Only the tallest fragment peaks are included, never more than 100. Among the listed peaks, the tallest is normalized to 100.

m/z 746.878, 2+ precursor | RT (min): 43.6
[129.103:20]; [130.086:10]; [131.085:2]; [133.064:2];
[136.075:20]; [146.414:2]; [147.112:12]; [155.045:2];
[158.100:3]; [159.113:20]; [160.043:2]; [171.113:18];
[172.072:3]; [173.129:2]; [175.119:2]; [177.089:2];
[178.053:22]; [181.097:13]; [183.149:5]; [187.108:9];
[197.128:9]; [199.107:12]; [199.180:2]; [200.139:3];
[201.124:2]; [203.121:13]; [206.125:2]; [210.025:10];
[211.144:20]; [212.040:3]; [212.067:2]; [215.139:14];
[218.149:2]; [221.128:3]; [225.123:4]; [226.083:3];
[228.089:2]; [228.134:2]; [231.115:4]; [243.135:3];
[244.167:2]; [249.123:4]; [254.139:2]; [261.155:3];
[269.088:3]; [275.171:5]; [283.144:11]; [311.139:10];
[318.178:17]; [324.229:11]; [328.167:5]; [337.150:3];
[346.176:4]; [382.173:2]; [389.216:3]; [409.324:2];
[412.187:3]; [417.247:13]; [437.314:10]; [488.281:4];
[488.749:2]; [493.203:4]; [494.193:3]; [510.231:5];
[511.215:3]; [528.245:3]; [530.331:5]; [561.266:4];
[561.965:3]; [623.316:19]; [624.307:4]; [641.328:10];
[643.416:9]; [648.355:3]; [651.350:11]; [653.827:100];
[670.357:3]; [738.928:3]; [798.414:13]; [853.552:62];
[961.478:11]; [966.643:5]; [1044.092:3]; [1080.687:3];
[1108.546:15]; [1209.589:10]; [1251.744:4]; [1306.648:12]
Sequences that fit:
1) SVPTFYFYVNGAK 0.99
Mods: none
Formula: C73H101N15O19
Theoretical neutral mass: 1491.7398 Da
From protein: Thioredoxin-3 (trxC, P29447)
Residues: 72-84
Species: Dictyostelium discoideum
Precursor neutral mass: 1491.741 Da
Residues the ladder does not order: S1-V2
What each peak is: y1-18 129.103; y1-17 130.086; Y immonium 136.075; y1 147.112; a2 159.113; b2 187.108; y2-18 200.139; y2-17 201.124; y2 218.149; y3 275.171; PTF-18 internal 328.167; PTF internal 346.176; y4 389.216; TFY internal 412.187; y5 488.281; y6 651.350; y11(2+) 653.827; y7 798.414; y8 961.478; y9 1108.546; y10 1209.589; y11 1306.648

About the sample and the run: Sample organism: Dictyostelium discoideum. Sample details: strain: AX3; genotype: wild type; treatment: immunoprecipitation with anti-O-Ser-fucose antibody; extract: anti-FOS immunoprecipitate. Proteins were cut into peptides with trypsin. The measurements used Q Exactive Plus as the mass spectrometer and HCD for fragmentation.